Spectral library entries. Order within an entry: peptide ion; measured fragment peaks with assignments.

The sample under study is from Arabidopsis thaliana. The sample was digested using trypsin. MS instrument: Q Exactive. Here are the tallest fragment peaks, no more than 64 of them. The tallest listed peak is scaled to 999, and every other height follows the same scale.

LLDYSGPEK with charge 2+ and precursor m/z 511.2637
<peaks>
795.350=999 "y7"
733.344=698
251.102=558
596.278=555
743.348=501
199.181=374 "a2"
908.440=372 "y8"
776.370=334
260.139=270
654.380=254
327.695=243
531.287=211
680.324=198 "y6"
517.260=187 "y5"
175.119=170
646.314=168
850.422=158
663.311=150
147.113=149 "y1"
632.359=146
721.385=145
486.295=137
745.443=132
288.134=131
217.137=127
373.208=125 "y3"
157.134=123
259.076=121
430.228=120 "y4"
227.176=109 "b2"
539.261=108
185.122=106
279.097=103
195.076=100
187.089=98
503.316=94
418.204=94
650.351=90
159.096=76
173.092=75
258.145=73 "y2-18"
452.227=67
167.081=62
169.097=61
617.329=59
155.081=58
201.123=56
919.432=56
875.465=55
276.155=54 "y2"
260.194=54
250.119=53
661.303=53
826.370=53
342.203=49 "b3"
614.346=49
340.189=49
502.759=48
197.129=48
145.097=47
371.159=46 "int. SGPE"
447.185=45
858.469=42
738.332=41
</peaks>
Reliability: confident, 99%

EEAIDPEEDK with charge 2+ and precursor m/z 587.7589
<peaks>
617.278=999 "y5"
732.303=583 "y6"
916.424=281 "y8"
231.098=153 "a2"
845.389=151 "y7"
259.093=129 "b2"
241.082=113 "b2-18"
397.208=111 "int. AIDP"
312.119=98 "b3-18"
471.173=90 "int. DPEE"
213.087=82 "int. DP"
157.134=74 "int. AI-28"
175.119=68
147.113=67 "y1"
330.130=66 "b3"
373.666=62
698.347=60
359.240=60
185.127=57 "int. AI"
569.343=57
373.171=57 "y3-18"
391.183=54 "y3"
262.141=54 "y2"
195.077=54
356.144=53 "int. PEE"
300.156=53 "int. AID"
201.109=52
284.125=51
702.328=50
520.226=49 "y4"
369.225=48
480.713=47
738.282=38
931.457=36
229.119=35 "int. ID"
272.172=35
425.204=34 "b4-18"
599.268=34 "y5-18"
579.295=34
458.307=34
260.197=32
861.390=31
342.219=31
409.202=31
215.139=30
379.198=29
516.905=27
581.261=26
975.459=26
507.269=26
227.103=25 "int. PE"
631.317=25
525.278=25
143.090=25
694.792=25
549.240=24
820.347=24
774.847=24
1074.493=23
173.093=23
746.319=22
674.393=22
390.213=21
309.143=21 "y5(2+)"
</peaks>
Reliability: confident, 99%